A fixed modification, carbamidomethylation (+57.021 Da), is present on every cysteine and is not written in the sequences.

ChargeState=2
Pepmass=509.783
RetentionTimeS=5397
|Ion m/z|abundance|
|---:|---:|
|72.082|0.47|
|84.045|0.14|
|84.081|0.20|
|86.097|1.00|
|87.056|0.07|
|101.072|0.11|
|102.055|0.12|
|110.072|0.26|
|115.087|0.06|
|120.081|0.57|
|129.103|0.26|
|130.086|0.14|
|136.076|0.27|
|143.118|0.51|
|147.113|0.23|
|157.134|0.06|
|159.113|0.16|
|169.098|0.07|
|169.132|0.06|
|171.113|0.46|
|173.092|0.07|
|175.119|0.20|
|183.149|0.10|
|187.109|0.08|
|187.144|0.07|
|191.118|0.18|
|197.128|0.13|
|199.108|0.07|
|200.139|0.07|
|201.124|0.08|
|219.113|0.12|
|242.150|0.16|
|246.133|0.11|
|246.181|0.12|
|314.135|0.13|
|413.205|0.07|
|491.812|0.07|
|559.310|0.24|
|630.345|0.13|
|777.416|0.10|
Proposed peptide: GLAFAPTDVK
ID confidence: 99%
Mods: none
Molecular formula: C47H75N11O14
Calculated mass: 1017.5495 Da
Bonds covered: 6 of 9
Organism: Caenorhabditis elegans
What each peak is: 147.113 = y1, 246.181 = y2, 559.310 = y5, 630.345 = y6, 777.416 = y7, 171.113 = b2, 242.150 = b3, 129.103 = y1-H2O, 130.086 = y1-NH3, 143.118 = a2, 169.098 = internal AP, 191.118 = internal AF-CO, 199.108 = internal PT, 219.113 = internal AF, 314.135 = internal PTD, 413.205 = internal PTDV, 72.082 = V immonium, 84.081 = K-NH3 immonium, 86.097 = L/I immonium, 120.081 = F immonium

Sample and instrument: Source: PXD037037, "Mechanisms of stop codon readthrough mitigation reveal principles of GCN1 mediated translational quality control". Species in the dataset: Caenorhabditis elegans and Homo sapiens. Enzyme: trypsin. Data were collected with HCD fragmentation on Q Exactive HF.